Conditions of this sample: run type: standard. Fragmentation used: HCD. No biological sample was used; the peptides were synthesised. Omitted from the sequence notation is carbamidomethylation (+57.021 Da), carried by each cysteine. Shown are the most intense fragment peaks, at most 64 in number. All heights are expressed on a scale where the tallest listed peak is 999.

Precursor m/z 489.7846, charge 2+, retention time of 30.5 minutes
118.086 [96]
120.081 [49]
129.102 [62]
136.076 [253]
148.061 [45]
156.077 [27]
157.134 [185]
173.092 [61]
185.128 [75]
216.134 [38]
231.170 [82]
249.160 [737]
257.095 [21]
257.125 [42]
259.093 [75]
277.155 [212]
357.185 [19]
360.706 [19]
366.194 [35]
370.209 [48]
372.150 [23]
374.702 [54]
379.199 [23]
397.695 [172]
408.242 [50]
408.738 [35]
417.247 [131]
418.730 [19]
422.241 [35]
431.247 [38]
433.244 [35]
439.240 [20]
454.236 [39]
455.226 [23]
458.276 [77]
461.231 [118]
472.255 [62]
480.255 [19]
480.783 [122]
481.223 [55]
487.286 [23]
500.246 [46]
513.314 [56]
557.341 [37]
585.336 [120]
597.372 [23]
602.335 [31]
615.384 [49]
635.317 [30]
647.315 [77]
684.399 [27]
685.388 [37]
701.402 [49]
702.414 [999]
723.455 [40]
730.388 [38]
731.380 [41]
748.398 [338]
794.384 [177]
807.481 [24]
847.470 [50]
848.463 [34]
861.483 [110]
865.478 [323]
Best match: LYSKAGQIV
How sure: 99%
PTMs: none
Calculated mass: 977.5546 Da
Explained intensity: 64%
Measured neutral mass: 977.555 Da
Peak identities:
118.086 [96] "y1"
120.081 [49] "none"
129.102 [62] "none"
136.076 [253] "imm Y"
148.061 [45] "none"
156.077 [27] "none"
157.134 [185] "none"
173.092 [61] "none"
185.128 [75] "none"
216.134 [38] "int SK"
231.170 [82] "y2"
249.160 [737] "a2"
257.095 [21] "none"
257.125 [42] "int AGQ"
259.093 [75] "none"
277.155 [212] "b2"
357.185 [19] "none"
360.706 [19] "none"
366.194 [35] "b7-NH3^2"
370.209 [48] "int AGQI"
372.150 [23] "none"
374.702 [54] "b7^2"
379.199 [23] "int YSK"
397.695 [172] "none"
408.242 [50] "none"
408.738 [35] "none"
417.247 [131] "none"
418.730 [19] "none"
422.241 [35] "b8-H2O^2"
431.247 [38] "b8^2"
433.244 [35] "y8^2"
439.240 [20] "none"
454.236 [39] "none"
455.226 [23] "none"
458.276 [77] "none"
461.231 [118] "none"
472.255 [62] "none"
480.255 [19] "none"
480.783 [122] "precursor-H2O^2"
481.223 [55] "none"
487.286 [23] "y5"
500.246 [46] "none"
513.314 [56] "none"
557.341 [37] "none"
585.336 [120] "none"
597.372 [23] "none"
602.335 [31] "b6-H2O"
615.384 [49] "y6"
635.317 [30] "none"
647.315 [77] "none"
684.399 [27] "y7-H2O"
685.388 [37] "y7-NH3"
701.402 [49] "none"
702.414 [999] "y7"
723.455 [40] "none"
730.388 [38] "b7-H2O"
731.380 [41] "b7-NH3"
748.398 [338] "b7"
794.384 [177] "none"
807.481 [24] "none"
847.470 [50] "y8-H2O"
848.463 [34] "none"
861.483 [110] "b8"
865.478 [323] "y8"